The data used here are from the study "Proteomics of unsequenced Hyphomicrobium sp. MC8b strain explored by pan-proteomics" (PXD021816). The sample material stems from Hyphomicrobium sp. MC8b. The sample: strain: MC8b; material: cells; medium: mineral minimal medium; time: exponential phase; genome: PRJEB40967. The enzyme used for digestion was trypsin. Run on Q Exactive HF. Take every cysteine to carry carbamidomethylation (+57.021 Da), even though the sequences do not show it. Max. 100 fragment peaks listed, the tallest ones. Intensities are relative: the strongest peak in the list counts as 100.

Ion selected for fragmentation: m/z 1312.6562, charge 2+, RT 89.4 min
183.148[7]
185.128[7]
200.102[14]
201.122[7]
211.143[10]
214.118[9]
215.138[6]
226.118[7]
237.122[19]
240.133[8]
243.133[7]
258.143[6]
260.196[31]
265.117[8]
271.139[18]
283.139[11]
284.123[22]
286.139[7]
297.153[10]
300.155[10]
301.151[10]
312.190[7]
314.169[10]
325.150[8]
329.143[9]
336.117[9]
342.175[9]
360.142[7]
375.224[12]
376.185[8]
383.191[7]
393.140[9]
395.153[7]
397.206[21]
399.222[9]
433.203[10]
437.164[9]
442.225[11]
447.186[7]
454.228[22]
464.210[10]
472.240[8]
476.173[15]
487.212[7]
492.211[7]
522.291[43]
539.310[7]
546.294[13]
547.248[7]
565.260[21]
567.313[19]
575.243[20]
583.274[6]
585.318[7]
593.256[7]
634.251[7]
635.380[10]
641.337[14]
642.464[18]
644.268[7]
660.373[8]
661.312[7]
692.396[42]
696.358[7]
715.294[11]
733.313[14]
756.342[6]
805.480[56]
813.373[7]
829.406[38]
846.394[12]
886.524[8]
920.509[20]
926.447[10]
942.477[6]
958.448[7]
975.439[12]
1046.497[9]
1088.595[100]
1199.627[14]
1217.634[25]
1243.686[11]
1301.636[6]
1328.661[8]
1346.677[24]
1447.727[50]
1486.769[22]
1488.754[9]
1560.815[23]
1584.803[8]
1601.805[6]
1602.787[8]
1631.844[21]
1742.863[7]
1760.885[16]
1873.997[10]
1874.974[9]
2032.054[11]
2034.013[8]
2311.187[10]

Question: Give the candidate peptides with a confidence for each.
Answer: TYGDGVSALEALTEEPADLGIFDIK
Estimated probability: 99%

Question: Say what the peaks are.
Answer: 185.13 = internal AL | 215.14 = internal LT | 237.12 = a2 | 240.13 = internal VSA-H2O | 243.13 = internal LE | 258.14 = internal VSA | 260.20 = y2 | 265.12 = b2 | 284.12 = internal PAD | 286.14 = internal DLG | 300.16 = internal ADL | 314.17 = internal ALE | 329.14 = internal GDGV | 336.12 = internal YGD | 360.14 = internal TEE | 375.22 = y3 | 376.19 = internal IFD | 393.14 = internal YGDG | 397.21 = internal PADL | 399.22 = internal DLGI | 437.16 = b4 | 454.23 = internal PADLG | 476.17 = b5-H2O | 522.29 = y4 | 565.26 = a6 | 567.31 = internal PADLGI | 575.24 = b6-H2O | 593.26 = b6 | 635.38 = y5 | 692.40 = y6 | 733.31 = b8-H2O | 805.48 = y7 | 846.39 = b9-H2O | 920.51 = y8 | 975.44 = b10-H2O | 1088.60 = y10 | 1199.63 = y11-H2O | 1217.63 = y11 | 1328.66 = y12-H2O | 1346.68 = y12 | 1447.73 = y13 | 1560.82 = y14 | 1631.84 = y15 | 1742.86 = y16-H2O | 1760.89 = y16 | 1874.00 = y17 | 2032.05 = y19

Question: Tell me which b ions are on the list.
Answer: b2, b4 and b6.

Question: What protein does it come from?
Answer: Two component transcriptional regulator, winged helix family (SAMN04488557_0409, A0A1I7MV67, Hyphomicrobium facile), residues 33 to 57 (other genes whose proteins hold it: 1).

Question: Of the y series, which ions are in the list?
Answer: y2, y3, y4, y5, y6, y7, y8, y10, y11, y12, y13, y14, y15, y16, y17 and y19.